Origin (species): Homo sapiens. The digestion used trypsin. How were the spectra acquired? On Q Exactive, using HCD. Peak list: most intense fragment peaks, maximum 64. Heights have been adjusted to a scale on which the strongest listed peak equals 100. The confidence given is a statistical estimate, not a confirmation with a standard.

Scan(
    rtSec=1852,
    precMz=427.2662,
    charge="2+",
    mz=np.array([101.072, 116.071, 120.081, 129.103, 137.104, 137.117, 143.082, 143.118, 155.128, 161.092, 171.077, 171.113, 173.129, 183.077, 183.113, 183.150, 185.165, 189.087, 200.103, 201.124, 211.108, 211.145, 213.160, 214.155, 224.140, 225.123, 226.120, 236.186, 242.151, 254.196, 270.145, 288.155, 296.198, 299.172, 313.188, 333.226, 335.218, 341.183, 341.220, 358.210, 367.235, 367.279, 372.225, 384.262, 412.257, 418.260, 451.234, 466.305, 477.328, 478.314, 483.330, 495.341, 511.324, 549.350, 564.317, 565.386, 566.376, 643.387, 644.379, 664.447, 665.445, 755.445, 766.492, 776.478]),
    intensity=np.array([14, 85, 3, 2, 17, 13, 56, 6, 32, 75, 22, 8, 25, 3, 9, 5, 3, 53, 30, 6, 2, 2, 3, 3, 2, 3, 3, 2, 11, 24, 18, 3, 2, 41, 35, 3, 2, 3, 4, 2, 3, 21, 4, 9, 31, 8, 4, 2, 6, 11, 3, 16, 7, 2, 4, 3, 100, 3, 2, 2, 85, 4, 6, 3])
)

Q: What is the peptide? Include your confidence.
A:
* STVAQLVK(+8), 99%

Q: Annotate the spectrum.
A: y5+ at 566.376; y6+ at 665.445; a2+ at 161.092; b2+ at 189.087; internal VAQ at 299.172; internal AQL at 313.188; y1+ at 155.128; internal VAQL at 412.257; internal AQ at 200.103; internal TV-CO at 173.129; y2+ at 254.196; b2-H2O+ at 171.077; y3+ at 367.279; b3-H2O+ at 270.145; y4+ at 495.341; immonium Q at 101.072; y1-H2O+ at 137.117; internal QL at 242.151; y4-NH3+ at 478.314; internal TV-H2O at 183.113; internal VA at 171.113; parent-H2O++ at 418.260; internal TV at 201.124; y4-H2O+ at 477.328; y7+ at 766.492; internal VA-CO at 143.118; internal QLV at 341.220; b3+ at 288.155; internal LV at 213.160; y6++ at 333.226; internal LV-CO at 185.165; internal QL-CO at 214.155; b4-H2O+ at 341.183; y2-H2O+ at 236.186; y5-NH3+ at 549.350